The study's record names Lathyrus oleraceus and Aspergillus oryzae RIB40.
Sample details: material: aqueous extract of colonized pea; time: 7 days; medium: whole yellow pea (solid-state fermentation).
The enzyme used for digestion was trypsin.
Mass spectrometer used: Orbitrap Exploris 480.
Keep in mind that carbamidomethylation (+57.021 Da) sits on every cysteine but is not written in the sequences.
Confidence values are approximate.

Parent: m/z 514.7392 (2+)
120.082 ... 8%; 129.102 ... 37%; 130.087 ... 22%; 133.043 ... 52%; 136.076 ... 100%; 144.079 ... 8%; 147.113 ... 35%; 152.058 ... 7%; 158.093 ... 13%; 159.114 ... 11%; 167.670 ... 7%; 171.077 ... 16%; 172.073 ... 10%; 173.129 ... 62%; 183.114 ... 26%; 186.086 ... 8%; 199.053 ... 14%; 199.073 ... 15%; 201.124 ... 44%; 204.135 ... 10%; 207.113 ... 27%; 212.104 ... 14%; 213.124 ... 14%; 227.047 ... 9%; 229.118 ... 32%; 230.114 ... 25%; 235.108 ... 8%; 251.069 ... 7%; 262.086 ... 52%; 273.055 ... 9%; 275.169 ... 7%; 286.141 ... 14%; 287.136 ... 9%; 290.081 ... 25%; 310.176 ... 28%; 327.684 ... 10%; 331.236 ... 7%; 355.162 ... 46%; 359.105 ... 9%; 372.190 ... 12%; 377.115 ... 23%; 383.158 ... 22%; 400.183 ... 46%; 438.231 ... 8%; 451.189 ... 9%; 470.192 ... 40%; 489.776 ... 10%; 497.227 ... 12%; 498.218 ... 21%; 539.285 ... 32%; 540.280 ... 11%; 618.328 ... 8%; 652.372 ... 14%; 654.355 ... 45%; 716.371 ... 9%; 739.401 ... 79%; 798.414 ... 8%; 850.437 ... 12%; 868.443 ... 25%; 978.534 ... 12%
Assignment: CESLTQYK
Chance of being right: 0.99
Other possibilities: nothing close
Mods: only the fixed ones
Formula: C43H69N11O16S
Monoisotopic mass: 1027.4644 Da
Intensity explained: 42%
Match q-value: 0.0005
Organism: Aspergillus oryzae
Precursor neutral mass: 1027.464 Da
Specificity: one end was not made by the enzyme
Residues whose order the peaks leave open: none
Fragment matches: y1-H2O (129.102) | y1-NH3 (130.087) | a1 (133.043) | imm(Y) (136.076) | y1 (147.113) | a2 (262.086) | b2 (290.081) | y2 (310.176) | b3-H2O (359.105) | b3 (377.115) | y3 (438.231) | y4 (539.285) | y5 (652.372) | y6 (739.401) | y7-H2O (850.437) | y7 (868.443)